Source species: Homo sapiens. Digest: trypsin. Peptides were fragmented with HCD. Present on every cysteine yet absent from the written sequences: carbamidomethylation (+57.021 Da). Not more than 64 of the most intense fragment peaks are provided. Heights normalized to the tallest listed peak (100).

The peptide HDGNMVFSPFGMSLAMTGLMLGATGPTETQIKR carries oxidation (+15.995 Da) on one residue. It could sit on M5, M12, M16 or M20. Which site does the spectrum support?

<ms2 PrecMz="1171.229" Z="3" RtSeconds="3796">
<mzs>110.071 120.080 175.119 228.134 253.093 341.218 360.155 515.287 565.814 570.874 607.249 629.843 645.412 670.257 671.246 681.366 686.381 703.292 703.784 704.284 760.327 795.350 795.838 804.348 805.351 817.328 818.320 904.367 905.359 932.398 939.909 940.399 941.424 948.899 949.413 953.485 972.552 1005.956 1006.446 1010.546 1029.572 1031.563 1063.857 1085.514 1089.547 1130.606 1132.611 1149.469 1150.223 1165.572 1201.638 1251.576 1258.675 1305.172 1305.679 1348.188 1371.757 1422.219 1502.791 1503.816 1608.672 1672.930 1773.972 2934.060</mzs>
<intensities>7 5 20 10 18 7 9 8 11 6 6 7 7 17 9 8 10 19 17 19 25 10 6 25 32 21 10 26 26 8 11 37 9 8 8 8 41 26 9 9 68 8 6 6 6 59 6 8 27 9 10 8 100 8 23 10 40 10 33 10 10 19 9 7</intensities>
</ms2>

The site is M5: HDGNM(ox)VFSPFGMSLAMTGLMLGATGPTETQIKR. Agreement with b6 at 670.257, b7 at 817.328 and b8 at 904.367 is found for M5 but not for M12. Ion(s) b15^2 at 804.348, b7 at 817.328 and b8 at 904.367: match for M5, no match for M16. Placement on M5 fits b15^2 at 804.348, b8 at 904.367 and y14 at 1502.791; placement on M20 does not.

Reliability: very high
Fragment annotation: 110.071: immonium H, 120.080: immonium F, 175.119: y1, 253.093: b2, 515.287: y9^2, 565.814: y10^2, 629.843: y12^2, 645.412: y5, 670.257: b6, 686.381: y13^2, 703.292: b13-H2O^2, 703.784: b13-NH3^2, 704.284: b13-NH3^2 iso1, 760.327: b14-NH3^2, 795.350: b15-H2O^2, 795.838: b15-NH3^2, 804.348: b15^2, 817.328: b7, 904.367: b8, 939.909: b18-H2O^2, 940.399: b18-NH3^2, 948.899: b18^2, 972.552: y8, 1029.572: y9, 1130.606: y10, 1165.572: parent-NH3^3, 1201.638: y11, 1258.675: y12, 1348.188: y26^2, 1371.757: y13, 1502.791: y14, 1672.930: y16, 1773.972: y17